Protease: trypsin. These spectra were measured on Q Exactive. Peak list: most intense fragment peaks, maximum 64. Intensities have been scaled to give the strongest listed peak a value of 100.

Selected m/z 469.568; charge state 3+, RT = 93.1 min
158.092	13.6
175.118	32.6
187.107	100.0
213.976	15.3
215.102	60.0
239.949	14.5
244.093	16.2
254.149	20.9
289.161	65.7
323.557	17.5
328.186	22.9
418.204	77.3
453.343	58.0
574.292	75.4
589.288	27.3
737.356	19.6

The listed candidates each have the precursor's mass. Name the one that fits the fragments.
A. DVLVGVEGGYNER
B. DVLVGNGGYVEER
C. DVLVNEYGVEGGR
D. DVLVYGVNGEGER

Option: C; peptide: DVLVNEYGVEGGR.

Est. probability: 99%
Annotation: 158.092 = y1-NH3, 175.118 = y1, 187.107 = a2, 215.102 = b2, 244.093 = int(NE), 289.161 = y3, 328.186 = b3, 418.204 = y4, 574.292 = y6, 737.356 = y7